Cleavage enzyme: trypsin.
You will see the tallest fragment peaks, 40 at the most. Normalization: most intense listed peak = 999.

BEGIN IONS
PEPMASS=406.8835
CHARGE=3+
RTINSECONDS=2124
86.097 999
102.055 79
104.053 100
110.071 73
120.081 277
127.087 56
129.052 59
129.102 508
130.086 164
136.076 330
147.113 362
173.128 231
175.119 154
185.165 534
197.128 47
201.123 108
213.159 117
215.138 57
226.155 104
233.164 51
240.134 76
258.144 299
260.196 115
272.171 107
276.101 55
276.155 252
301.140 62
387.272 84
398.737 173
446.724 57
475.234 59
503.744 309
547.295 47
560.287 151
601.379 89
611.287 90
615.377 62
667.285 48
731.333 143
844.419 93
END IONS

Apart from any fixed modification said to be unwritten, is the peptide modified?
No modification to report.

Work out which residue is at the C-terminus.
Lysine, symbol K.

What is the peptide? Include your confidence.
VLGGPKEFDEK, very strong, 99%

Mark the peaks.
86.097 is imm. L/I; 102.055 is imm. E; 120.081 is imm. F; 129.102 is y1-H2O; 130.086 is y1-NH3; 147.113 is y1; 185.165 is a2; 213.159 is b2; 226.155 is int. PK; 258.144 is y2-H2O; 276.155 is y2; 446.724 is y7^2; 475.234 is y8^2; 503.744 is y9^2; 560.287 is y10^2; 667.285 is y5

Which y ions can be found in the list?
y1, y2, y5, y7, y8, y9 and y10.